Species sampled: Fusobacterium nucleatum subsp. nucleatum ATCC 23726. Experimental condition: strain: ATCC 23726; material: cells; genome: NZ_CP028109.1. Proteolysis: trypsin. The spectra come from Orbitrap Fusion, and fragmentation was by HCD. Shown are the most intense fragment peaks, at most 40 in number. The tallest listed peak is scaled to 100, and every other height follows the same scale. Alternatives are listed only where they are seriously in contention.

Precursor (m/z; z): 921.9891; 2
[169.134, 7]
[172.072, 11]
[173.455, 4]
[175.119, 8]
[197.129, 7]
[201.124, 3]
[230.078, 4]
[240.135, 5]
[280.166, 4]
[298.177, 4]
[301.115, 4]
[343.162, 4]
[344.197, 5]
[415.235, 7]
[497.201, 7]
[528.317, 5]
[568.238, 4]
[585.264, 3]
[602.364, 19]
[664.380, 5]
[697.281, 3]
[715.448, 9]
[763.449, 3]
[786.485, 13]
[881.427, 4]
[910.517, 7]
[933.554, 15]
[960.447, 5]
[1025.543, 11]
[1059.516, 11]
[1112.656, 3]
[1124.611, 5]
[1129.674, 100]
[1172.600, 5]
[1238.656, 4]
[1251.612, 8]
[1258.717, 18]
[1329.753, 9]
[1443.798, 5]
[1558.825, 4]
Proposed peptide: GNLDNAEPVFAIGGLSLR, 0.99
PTMs: none | Error: +0.0 ppm | Bond coverage: 11 of 17 | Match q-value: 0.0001 | Protein: CRISPR-associated regulatory protein, DevR family (cst2, D5RD29) | Position in protein: 211-228 | Stretches of unproven order: G1-N2, P8-V9, G13-L17
Labelled peaks: int PV-28 = 169.134, b2 = 172.072, y1 = 175.119, int PV = 197.129, int LS = 201.124, int DN = 230.078, int DNA = 301.115, int NLD = 343.162, int PVF = 344.197, int PVFA = 415.235, b5-17 = 497.201, y5-17 = 528.317, b6-17 = 568.238, b6 = 585.264, y6 = 602.364, b7-17 = 697.281, y7 = 715.448, y8 = 786.485, y9 = 933.554, y11-17 = 1112.656, y11 = 1129.674, y12 = 1258.717, y13 = 1329.753, y14 = 1443.798, y15 = 1558.825